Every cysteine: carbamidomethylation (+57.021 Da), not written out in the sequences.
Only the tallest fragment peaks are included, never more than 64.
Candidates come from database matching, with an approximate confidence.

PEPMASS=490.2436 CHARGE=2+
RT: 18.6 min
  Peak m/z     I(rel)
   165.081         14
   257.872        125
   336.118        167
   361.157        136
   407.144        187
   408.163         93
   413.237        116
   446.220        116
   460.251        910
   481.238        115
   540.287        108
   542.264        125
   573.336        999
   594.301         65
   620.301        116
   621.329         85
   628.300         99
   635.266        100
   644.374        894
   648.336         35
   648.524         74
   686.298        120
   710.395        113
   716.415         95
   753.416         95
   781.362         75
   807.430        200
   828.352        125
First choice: GDYAIDIGR - 99%
Modifications: none; Chemical formula: C42H66N12O15; Theoretical neutral mass: 978.4771 Da; Error: -4.5 ppm; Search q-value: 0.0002; Observed mass: 978.473 Da
Ions assigned: 336.12 b3, 413.24 int(AIDI), 460.25 y4, 481.24 precursor-H2O^2, 573.34 y5, 635.27 b6, 644.37 y6, 807.43 y7

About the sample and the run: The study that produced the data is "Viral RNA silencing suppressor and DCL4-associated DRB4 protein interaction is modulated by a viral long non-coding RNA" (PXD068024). The sample derives from Nicotiana benthamiana. Experimental condition: material: leaf; treatment: TurboID-EYFP-p14 (bait); extract: streptavidin enrichment of biotinylated proteins; dose: 200 µM biotin; time: 40 h post-infiltration plus 6 h biotin; method: timsTOF Pro 2, DDA. The enzyme used for digestion was trypsin.